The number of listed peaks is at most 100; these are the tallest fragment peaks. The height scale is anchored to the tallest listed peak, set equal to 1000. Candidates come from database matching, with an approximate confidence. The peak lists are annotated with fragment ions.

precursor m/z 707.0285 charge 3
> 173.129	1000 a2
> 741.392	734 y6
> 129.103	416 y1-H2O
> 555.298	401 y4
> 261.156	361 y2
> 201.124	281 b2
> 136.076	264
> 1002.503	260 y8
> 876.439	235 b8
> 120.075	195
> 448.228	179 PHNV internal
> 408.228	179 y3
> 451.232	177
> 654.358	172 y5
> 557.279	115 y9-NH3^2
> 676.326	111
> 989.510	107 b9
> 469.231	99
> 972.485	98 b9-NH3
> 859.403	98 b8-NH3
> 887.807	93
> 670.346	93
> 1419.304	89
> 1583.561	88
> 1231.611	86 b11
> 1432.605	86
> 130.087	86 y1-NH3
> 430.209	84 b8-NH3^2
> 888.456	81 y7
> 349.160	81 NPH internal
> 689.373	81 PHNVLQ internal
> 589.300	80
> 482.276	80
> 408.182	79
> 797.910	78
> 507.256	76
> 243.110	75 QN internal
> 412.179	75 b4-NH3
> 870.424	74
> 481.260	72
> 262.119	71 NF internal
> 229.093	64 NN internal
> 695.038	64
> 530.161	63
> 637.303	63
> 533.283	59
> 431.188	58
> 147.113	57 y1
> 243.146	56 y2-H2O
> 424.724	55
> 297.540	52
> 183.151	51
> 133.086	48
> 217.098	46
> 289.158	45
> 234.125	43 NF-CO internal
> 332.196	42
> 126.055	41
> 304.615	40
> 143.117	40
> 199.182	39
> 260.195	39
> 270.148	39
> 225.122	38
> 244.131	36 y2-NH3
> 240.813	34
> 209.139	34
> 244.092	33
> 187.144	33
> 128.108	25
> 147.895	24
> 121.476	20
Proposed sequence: SLNNPHNVLQNFSVFFNK
Confidence in the match: 0.99
Other possibilities: none
Elemental formula: C97H143N27O27 | Theoretical neutral mass: 2118.0647 Da | Mass error: -0.5 ppm | Intensity explained: 65% | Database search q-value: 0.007 | Protein match: Merozoite surface protein 1 (MSP1, Q8I0U8) | Residues: 1098-1115 | Protein's organism: Plasmodium falciparum | Neutral mass: 2118.064 Da | Specificity: one end was not made by the enzyme

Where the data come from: In terms of species, the sample is from Plasmodium falciparum 3D7. The study tests how inhibiting N-myristoyltransferase with IMP-1002 during schizogony affects protein myristoylation in synchronized blood-stage Plasmodium falciparum. Parasites were metabolically labelled with the myristic acid analogue YnMyr for 11 hours (34 to 45 hours post-invasion) in the presence of IMP-1002 or DMSO. Labelled proteins were click-tagged, enriched on neutravidin and quantified label-free, with 3 biological replicates each injected 3 times. Sample conditions: strain: 3D7; material: schizont-stage parasites (saponin-lysed infected erythrocytes); treatment: vehicle (DMSO); time: 11 hours labelling, 34 to 45 hours post-invasion; medium: RPMI 1640 with Albumax II; extract: YnMyr-labelled proteins, neutravidin enriched. Peptides were generated by digestion with trypsin. Instrument of acquisition: Q Exactive.